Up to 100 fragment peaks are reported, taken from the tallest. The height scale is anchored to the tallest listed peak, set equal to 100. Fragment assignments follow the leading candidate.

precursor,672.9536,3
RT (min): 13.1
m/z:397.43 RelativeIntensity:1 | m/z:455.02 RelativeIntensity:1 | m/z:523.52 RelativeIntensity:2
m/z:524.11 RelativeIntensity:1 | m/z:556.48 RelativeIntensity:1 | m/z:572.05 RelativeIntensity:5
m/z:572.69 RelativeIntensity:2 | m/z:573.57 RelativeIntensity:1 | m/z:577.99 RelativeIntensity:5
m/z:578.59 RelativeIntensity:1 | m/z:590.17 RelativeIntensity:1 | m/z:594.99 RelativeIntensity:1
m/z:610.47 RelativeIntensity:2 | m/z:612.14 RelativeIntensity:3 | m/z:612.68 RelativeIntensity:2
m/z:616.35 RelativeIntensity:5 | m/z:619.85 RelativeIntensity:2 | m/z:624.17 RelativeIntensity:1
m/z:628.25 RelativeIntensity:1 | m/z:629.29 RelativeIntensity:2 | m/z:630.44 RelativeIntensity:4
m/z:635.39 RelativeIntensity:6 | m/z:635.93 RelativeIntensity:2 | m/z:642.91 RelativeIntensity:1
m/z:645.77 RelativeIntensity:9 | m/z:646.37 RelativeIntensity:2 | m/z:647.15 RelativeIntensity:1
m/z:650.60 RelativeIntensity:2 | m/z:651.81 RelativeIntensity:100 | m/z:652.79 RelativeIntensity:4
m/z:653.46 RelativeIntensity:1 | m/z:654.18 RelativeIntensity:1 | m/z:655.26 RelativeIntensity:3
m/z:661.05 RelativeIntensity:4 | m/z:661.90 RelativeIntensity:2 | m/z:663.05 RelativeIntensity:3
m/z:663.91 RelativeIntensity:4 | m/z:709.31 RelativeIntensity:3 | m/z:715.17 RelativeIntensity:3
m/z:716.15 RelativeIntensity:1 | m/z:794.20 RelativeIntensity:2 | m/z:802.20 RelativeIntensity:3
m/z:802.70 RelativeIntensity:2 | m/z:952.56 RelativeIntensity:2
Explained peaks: 794.20 = y6; 651.81 = y10^2; 709.31 = y11^2; 802.20 = y12^2; 635.39 = y15^3; 715.17 = b6; 716.15 = b6 iso1
First choice: IGDQWDKQHDM(ox)GHMM(ox)R (0.50); else IGDQWDKQHDM(ox)GHM(ox)MR (0.45); else IGDQWDKQHDMGHM(ox)M(ox)R (0.05)
The peaks do not settle the modification site.
Source protein: Fibronectin (FN1, P02751)
Residues: 480-495
Organism: Homo sapiens

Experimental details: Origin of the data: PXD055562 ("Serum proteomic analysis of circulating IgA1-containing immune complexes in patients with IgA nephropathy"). The sample was taken from Homo sapiens. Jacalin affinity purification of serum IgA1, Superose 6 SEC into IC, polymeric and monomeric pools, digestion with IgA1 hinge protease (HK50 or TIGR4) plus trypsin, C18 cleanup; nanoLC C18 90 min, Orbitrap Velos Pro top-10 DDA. The sample was digested using trypsin. Instrument used: LTQ Orbitrap Velos. Fragment m/z values are accurate only to about 0.5.